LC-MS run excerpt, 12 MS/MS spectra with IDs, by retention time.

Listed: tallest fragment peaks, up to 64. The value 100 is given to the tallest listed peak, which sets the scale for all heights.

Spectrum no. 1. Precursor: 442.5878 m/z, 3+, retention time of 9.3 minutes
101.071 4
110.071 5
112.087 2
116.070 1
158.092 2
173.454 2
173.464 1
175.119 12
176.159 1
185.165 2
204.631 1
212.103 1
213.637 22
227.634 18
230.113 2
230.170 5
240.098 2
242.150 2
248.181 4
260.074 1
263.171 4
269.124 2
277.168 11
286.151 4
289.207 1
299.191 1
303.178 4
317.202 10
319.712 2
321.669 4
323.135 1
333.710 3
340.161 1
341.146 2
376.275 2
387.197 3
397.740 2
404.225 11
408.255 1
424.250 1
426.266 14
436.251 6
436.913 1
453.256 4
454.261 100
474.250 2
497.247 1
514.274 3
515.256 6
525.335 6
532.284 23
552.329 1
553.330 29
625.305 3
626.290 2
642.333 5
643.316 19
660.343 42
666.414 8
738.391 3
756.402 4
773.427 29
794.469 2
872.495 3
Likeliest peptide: [+229.1629]-SHVLQQTQR [99%]
Precursor error: +0.1 ppm
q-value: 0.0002
Stretches of unproven order: none
Fragment annotation: immonium Q (101.07); immonium H (110.07); immonium R-NH3 (112.09); y1-NH3 (158.09); y1 (175.12); internal QT-H2O (212.10); b2++ (227.63); internal QT (230.11); tag ion (230.17); internal LQ (242.15); b3++ (277.17); y2-NH3 (286.15); a1 (289.21); y2 (303.18); b1 (317.20); y5-H2O++ (321.67); b4++ (333.71); y3-NH3 (387.20); b5++ (397.74); y3 (404.23); a2 (426.27); b2-H2O (436.25); prec-NH3+++ (436.91); b6-NH3++ (453.26); b2 (454.26); y4-H2O (514.27); y4-NH3 (515.26); a3 (525.34); y4 (532.28); b3 (553.33); y5-H2O (642.33); y5-NH3 (643.32); y5 (660.34); b4 (666.41); y6-NH3 (756.40); y6 (773.43); b5 (794.47); y7 (872.50)

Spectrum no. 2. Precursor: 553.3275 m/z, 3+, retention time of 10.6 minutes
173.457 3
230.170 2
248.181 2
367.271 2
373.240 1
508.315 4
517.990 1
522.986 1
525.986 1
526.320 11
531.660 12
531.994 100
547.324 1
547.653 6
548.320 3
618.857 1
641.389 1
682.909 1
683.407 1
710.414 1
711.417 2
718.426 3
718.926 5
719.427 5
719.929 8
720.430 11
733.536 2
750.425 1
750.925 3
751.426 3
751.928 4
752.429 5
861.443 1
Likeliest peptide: [+229.1629]-M[+15.9949]NRYDK[+229.1629]K[+229.1629] [90%]
Precursor error: +1.0 ppm
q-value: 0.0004
Stretches of unproven order: N2-D5
Fragment annotation: tag ion (230.17); y2++ (367.27); prec-CH4SO+++ (531.99); prec-H2O+++ (547.32); prec-NH3+++ (547.65); y6++ (641.39); y2 (733.54); b5-CH4SO (861.44)

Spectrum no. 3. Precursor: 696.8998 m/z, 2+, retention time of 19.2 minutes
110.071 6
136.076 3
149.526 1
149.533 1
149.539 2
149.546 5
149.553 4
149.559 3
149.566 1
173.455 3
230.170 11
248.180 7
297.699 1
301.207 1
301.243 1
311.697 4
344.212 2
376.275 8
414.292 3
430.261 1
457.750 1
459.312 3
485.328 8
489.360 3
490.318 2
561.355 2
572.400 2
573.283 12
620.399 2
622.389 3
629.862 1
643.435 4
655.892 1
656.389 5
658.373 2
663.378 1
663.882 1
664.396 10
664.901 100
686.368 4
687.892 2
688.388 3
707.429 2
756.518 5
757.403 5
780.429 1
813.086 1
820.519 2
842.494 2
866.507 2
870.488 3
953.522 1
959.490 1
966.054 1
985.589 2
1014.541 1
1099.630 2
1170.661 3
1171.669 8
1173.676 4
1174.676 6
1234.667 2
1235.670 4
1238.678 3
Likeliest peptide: [+229.1629]-NNDIALM[+15.9949]K[+229.1629] [90%]
Precursor error: +0.2 ppm
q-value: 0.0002
Stretches of unproven order: N2-D3
Fragment annotation: tag ion (230.17); b1 (344.21); y1 (376.28); a2 (430.26); y2-CH4SO (459.31); y3-CH4SO (572.40); b3 (573.28); y4-CH4SO (643.44); a4 (658.37); prec-CH4SO++ (664.90); b4 (686.37); prec-H2O++ (687.89); prec-NH3++ (688.39); y4 (707.43); y5-CH4SO (756.52); b5 (757.40); y5 (820.52); a6 (842.49); b6 (870.49); b7-CH4SO (953.52); y7-CH4SO (985.59)

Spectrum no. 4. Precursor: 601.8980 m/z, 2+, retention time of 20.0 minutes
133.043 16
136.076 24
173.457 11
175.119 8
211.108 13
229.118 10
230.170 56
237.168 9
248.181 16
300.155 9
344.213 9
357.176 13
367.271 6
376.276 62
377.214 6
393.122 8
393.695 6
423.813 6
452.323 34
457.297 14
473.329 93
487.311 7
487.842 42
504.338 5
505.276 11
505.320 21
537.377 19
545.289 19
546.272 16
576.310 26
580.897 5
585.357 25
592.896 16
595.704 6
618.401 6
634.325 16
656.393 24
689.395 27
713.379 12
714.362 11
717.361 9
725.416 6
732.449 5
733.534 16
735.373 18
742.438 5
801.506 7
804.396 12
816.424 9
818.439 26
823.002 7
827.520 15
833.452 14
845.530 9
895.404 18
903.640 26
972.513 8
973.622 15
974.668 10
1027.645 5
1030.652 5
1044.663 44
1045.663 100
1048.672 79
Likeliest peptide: [+42.0106]-SVAGLK[+229.1629]K[+229.1629] [99%]
Precursor error: +1.2 ppm
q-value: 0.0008
Stretches of unproven order: none
Fragment annotation: b2-H2O (211.11); b2 (229.12); tag ion (230.17); b3 (300.16); b4 (357.18); y1 (376.28); y4++ (452.32); y5++ (487.84); y6++ (537.38); prec-H2O++ (592.90); y2 (733.53); b6 (827.52); y4 (903.64); y5 (974.67)

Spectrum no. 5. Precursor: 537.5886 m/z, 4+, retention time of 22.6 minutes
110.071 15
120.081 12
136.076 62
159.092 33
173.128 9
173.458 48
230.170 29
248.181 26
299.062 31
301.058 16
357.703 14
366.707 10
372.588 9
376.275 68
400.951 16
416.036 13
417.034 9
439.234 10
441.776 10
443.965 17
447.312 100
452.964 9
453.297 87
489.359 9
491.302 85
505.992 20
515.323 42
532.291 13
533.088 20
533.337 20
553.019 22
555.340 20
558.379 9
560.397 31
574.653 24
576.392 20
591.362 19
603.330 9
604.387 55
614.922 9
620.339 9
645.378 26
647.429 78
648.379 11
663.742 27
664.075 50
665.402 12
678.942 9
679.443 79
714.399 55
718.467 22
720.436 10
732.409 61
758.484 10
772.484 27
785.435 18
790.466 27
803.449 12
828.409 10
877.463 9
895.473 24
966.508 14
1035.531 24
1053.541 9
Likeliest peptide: [+229.1629]-K[+229.1629]K[+229.1629]GNLEWLDK[+229.1629] [98%]
Precursor error: -1.5 ppm
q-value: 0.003
Stretches of unproven order: K1-N4
Fragment annotation: immonium W (159.09); tag ion (230.17); b4+++ (372.59); y1 (376.28); b6+++ (453.30); y2 (491.30); b7+++ (515.32); prec-H2O++++ (533.09); prec-NH3++++ (533.34); b8+++ (553.02); b4++ (558.38); b9+++ (591.36); y3 (604.39); b5++ (614.92); b6++ (679.44); b7++ (772.48); y4 (790.47)

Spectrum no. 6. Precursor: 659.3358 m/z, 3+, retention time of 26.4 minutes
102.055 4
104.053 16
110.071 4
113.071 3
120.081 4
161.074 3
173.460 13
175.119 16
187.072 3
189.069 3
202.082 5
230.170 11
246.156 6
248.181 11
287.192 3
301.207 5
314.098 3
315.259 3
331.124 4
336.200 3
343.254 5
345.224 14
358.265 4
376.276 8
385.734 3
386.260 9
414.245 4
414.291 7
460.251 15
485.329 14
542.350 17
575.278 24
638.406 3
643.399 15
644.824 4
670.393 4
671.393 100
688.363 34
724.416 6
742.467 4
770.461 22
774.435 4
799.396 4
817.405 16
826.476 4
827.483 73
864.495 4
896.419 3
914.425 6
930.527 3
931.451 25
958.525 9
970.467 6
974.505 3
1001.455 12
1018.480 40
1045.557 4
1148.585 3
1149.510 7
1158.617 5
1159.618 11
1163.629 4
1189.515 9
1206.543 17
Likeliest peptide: [+229.1629]-ALAGEVGMSNELDDVAR [99%]
Precursor error: -1.4 ppm
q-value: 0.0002
Stretches of unproven order: none
Fragment annotation: immonium E (102.06); immonium M (104.05); internal GM-CO (161.07); y1 (175.12); internal GE (187.07); internal GM (189.07); internal SN (202.08); tag ion (230.17); y2 (246.16); b1 (301.21); internal SNE (331.12); y3 (345.22); b2 (414.29); y4 (460.25); b3 (485.33); b4 (542.35); y5 (575.28); a5 (643.40); b5 (671.39); y6 (688.36); a6 (742.47); b6 (770.46); y7-H2O (799.40); y7 (817.41); b7 (827.48); y8-NH3 (914.43); a8 (930.53); y8 (931.45); b8 (958.53); y9-NH3 (1001.46); y9 (1018.48); b9 (1045.56); y10 (1149.51); y11-NH3 (1189.52); y11 (1206.54)

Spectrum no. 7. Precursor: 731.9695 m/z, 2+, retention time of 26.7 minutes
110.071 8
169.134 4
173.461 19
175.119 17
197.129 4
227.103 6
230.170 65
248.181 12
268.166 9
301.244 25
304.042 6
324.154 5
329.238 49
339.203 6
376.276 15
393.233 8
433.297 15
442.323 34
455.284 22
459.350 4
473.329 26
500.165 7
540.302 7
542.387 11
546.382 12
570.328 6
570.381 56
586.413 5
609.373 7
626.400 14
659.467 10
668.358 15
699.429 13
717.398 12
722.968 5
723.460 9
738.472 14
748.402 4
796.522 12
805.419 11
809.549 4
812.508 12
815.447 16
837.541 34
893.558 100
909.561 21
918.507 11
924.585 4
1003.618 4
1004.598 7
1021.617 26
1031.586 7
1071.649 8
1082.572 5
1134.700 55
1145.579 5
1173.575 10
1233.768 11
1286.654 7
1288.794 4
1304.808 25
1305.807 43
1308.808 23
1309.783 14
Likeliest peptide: [+229.1629]-VLQPAVPVAALR [99%]
Precursor error: +0.7 ppm
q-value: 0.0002
Stretches of unproven order: P4-A5, P7-L11
Fragment annotation: internal VP-CO (169.13); y1 (175.12); internal VP (197.13); tag ion (230.17); internal PAV (268.17); a1 (301.24); b1 (329.24); internal LQP (339.20); b2 (442.32); a3 (542.39); b3 (570.38); y6-NH3 (609.37); y6 (626.40); prec-H2O++ (722.97); prec-NH3++ (723.46); b5 (738.47); a6 (809.55); b6 (837.54); y9 (893.56); y10-NH3 (1004.60); y10 (1021.62); y11 (1134.70)
Probably co-isolated: [+229.1629]-YFQHLLGK[+229.1629] [z=2] - y1 (376.28); y2 (433.30); b2 (540.30); y3 (546.38); y4 (659.47); b3 (668.36); y5 (796.52); b4 (805.42); b5 (918.51); y6 (924.59); b6 (1031.59); y7 (1071.65)

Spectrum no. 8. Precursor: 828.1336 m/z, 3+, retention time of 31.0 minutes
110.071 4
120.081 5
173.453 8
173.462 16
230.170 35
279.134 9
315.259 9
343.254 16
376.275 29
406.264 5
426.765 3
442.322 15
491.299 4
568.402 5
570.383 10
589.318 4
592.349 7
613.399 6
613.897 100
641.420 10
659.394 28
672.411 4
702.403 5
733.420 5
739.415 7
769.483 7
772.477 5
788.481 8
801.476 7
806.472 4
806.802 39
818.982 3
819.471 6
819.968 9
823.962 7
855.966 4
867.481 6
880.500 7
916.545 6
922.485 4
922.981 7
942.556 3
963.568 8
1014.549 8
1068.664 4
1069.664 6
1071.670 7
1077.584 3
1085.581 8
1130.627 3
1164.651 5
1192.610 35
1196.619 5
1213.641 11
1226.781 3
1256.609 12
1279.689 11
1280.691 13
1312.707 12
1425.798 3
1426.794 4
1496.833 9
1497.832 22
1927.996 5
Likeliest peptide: [+229.1629]-M[+15.9949]FEIVFEDPK[+229.1629]IPGEK[+229.1629] [90%]
Precursor error: -0.3 ppm
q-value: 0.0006
Stretches of unproven order: M1-D8, P9-K10, P12-E14
Fragment annotation: immonium F (120.08); tag ion (230.17); y1 (376.28); internal PK[+229.1629]I (568.40); b3-CH4SO (589.32); y7++ (613.90); y4 (659.39); b4-CH4SO (702.40); y5 (772.48); b5-CH4SO (801.48); prec-CH4SO+++ (806.80); b10++ (855.97); b7-CH4SO (1077.58); b8-CH4SO (1192.61); y7 (1226.78); b8 (1256.61)
Probably co-isolated: [+229.1629]-LVQAFQFTDK[+229.1629] [z=2] - b2 (442.32); b3 (570.38); y3 (592.35); b4 (641.42); y4 (739.42); y5 (867.48); b6 (916.55); y6 (1014.55); y7 (1085.58); y8 (1213.64); b9 (1279.69); y9 (1312.71)

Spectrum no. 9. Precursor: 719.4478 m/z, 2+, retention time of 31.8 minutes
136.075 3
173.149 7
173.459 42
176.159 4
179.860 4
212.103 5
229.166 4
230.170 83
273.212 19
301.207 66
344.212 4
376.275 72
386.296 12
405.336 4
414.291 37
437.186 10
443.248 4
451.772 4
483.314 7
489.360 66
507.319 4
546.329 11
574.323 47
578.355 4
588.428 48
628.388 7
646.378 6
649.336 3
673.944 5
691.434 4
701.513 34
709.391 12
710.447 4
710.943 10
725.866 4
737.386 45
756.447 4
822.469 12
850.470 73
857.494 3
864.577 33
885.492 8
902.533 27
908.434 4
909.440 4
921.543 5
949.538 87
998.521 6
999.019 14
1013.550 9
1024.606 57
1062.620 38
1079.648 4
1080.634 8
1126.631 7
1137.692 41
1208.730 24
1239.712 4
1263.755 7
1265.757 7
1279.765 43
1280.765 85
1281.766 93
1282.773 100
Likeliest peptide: [+229.1629]-ALC[+57.0215]YLVLK[+229.1629] [99%]
Precursor error: -1.4 ppm
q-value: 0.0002
Stretches of unproven order: none
Fragment annotation: immonium Y (136.08); tag ion (230.17); a1 (273.21); b1 (301.21); y1 (376.28); a2 (386.30); b2 (414.29); internal LC[+57.0215]Y (437.19); y2 (489.36); a3 (546.33); b3 (574.32); y3 (588.43); y4 (701.51); a4 (709.39); prec-H2O++ (710.45); b4 (737.39); a5 (822.47); b5 (850.47); y5 (864.58); a6 (921.54); b6 (949.54); y6 (1024.61); b7 (1062.62); y7 (1137.69)

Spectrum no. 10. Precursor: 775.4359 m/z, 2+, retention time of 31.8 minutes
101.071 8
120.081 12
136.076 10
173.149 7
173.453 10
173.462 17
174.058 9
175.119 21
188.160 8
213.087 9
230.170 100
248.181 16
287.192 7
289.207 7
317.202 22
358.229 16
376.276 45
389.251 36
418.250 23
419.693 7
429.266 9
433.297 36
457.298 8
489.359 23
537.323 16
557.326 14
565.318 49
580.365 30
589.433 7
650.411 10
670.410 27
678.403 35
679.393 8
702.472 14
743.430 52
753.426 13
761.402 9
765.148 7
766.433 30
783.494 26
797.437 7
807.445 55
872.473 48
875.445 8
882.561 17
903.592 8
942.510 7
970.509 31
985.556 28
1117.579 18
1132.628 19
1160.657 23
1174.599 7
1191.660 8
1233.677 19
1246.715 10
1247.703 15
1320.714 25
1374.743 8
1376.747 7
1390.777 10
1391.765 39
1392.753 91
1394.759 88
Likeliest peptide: [+229.1629]-STFIEYFGK[+229.1629] [99%]
Precursor error: -1.4 ppm
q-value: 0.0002
Stretches of unproven order: none
Fragment annotation: immonium F (120.08); immonium Y (136.08); tag ion (230.17); a1 (289.21); b1 (317.20); y1 (376.28); b2 (418.25); y2 (433.30); a3 (537.32); b3 (565.32); y3 (580.37); a4 (650.41); b4 (678.40); y4 (743.43); prec-H2O++ (766.43); b5 (807.45); y5 (872.47); a6 (942.51); b6 (970.51); y6 (985.56); b7 (1117.58); y7 (1132.63); b8 (1174.60); y8 (1233.68)
Probably co-isolated: [+229.1629]-GAAGALLVYDITR [z=2] - y1 (175.12); b2 (358.23); y3 (389.25); b3 (429.27); b5 (557.33); b6 (670.41); b7 (783.49); b8 (882.56); b10 (1160.66)

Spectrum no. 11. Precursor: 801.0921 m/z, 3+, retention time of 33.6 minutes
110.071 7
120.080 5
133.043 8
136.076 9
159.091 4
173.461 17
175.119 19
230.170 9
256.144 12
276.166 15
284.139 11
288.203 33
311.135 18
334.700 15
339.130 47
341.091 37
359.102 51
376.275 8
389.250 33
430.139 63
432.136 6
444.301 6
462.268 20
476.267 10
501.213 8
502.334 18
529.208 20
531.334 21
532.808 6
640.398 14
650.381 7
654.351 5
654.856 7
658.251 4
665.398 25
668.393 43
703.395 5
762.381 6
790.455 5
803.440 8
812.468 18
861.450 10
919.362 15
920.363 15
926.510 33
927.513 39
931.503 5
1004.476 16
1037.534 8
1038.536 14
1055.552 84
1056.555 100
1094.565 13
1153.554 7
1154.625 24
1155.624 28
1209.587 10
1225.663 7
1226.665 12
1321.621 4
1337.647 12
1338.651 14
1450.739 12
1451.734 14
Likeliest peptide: [+229.1629]-TLSHPWLQDYQTWLDLR [90%]
Precursor error: +4.8 ppm
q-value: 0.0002
Stretches of unproven order: T1-L2, P5-W6, T12-D15
Fragment annotation: immonium H (110.07); immonium Y (136.08); immonium W (159.09); y1 (175.12); tag ion (230.17); y2 (288.20); b4++ (334.70); b2 (444.30); b6++ (476.27); b3 (531.33); b7++ (532.81); a4 (640.40); b4-H2O (650.38); b9++ (654.35); b9++ iso1 (654.86); b4 (668.39); y6 (803.44); y7 (931.50); y8 (1094.57); y9 (1209.59); y10 (1337.65); y10 iso1 (1338.65); y11 (1450.74); y11 iso1 (1451.73)

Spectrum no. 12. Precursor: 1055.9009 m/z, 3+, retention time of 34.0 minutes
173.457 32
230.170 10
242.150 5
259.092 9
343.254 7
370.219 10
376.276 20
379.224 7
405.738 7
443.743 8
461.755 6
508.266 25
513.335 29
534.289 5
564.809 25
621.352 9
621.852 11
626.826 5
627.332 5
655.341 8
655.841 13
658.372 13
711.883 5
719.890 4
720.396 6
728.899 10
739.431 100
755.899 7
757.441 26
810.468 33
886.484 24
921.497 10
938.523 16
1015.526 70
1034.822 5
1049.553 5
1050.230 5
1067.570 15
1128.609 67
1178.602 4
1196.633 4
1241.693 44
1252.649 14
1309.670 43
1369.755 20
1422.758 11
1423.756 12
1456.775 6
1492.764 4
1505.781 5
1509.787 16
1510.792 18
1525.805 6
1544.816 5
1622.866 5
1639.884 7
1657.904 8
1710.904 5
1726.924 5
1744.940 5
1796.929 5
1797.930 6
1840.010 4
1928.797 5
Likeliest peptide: [+229.1629]-LSNNVEELLQSSLSLGGQEQAPEHK[+229.1629] [99%]
Precursor error: +2.8 ppm
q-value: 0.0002
Stretches of unproven order: S2-N4, G17-Q18, P22-E23
Fragment annotation: tag ion (230.17); internal LQ (242.15); internal EE (259.09); b1 (343.25); y4++ (370.22); y1 (376.28); y5++ (405.74); y2 (513.34); y7++ (534.29); y9++ (626.83); y9++ iso1 (627.33); y10++ (655.34); b4 (658.37); y11++ (711.88); y4 (739.43); b5 (757.44); y5 (810.47); b6 (886.48); y6-NH3 (921.50); y6 (938.52); b7 (1015.53); y7-H2O (1049.55); prec-NH3+++ (1050.23); y7 (1067.57); b8 (1128.61); y8-NH3 (1178.60); b9 (1241.69); y9 (1252.65); y10 (1309.67); b10 (1369.76); y11 (1422.76); y11 iso1 (1423.76); b11 (1456.78); y12-NH3 (1492.76); y12 (1509.79); y12 iso1 (1510.79); b12-H2O (1525.81); y13 (1622.87); b13-NH3 (1639.88); y15 (1796.93); y15 iso1 (1797.93)

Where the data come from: Taxon: Homo sapiens. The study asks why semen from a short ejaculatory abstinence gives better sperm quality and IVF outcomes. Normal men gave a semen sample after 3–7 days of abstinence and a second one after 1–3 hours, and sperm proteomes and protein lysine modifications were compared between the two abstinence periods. Recorded for this sample: material: sperm from semen; clinical group: normal. The proteins had been digested by trypsin. Measured on Orbitrap Fusion (HCD).